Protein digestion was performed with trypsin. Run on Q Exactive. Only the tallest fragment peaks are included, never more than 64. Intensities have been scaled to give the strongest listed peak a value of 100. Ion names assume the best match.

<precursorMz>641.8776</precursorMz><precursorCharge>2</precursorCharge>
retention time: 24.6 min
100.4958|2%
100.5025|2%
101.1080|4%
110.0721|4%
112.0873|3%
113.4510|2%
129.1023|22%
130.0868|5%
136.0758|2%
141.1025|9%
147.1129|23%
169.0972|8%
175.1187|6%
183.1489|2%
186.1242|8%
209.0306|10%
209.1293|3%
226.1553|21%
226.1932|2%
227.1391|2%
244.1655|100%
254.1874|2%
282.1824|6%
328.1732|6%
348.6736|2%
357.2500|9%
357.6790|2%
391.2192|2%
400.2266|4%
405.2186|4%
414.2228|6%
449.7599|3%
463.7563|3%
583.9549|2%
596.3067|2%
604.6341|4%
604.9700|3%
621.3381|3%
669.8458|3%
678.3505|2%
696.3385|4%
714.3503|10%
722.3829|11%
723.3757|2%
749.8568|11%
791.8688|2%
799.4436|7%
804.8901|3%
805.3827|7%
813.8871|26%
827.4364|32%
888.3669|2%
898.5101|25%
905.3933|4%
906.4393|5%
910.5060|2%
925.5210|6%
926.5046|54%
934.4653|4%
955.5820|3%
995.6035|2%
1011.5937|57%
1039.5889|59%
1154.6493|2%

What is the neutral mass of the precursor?
Using (m/z − 1.00728) × 2, the mass is 1281.741 Da.

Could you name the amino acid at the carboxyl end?
That is lysine (K).

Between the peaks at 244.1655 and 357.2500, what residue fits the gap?
gap=113.0845; residue=leucine or isoleucine (L/I); residue mass=113.0841

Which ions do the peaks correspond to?
147.11	y1 +K
244.17	y2 +P
357.25	y3 +L
955.58	y9
328.17	b3 +GNR
714.35	b7
357.68	b7²⁺
827.44	b8 +I
414.22	b8²⁺
926.50	b9 +V
463.76	b9²⁺
1039.59	b10 +L
129.10	y1-H2O
130.09	y1-NH3
226.16	y2-H2O
227.14	y2-NH3
696.34	b7-H2O
348.67	b7-H2O²⁺
405.22	b8-H2O²⁺
799.44	a8
898.51	a9
1011.59	a10
101.11	imm(K)
112.09	imm(R-NH3)

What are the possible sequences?
GNRPTTSIVLPK
Probability: 0.99

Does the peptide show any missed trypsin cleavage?
None.

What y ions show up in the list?
y1, y2, y3 and y9.

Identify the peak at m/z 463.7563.
mz=463.7563; ion=b9²⁺; description=the first 9 residues (GNRPTTSIV), charge 2+

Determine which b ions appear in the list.
b3, b7, b8, b9 and b10.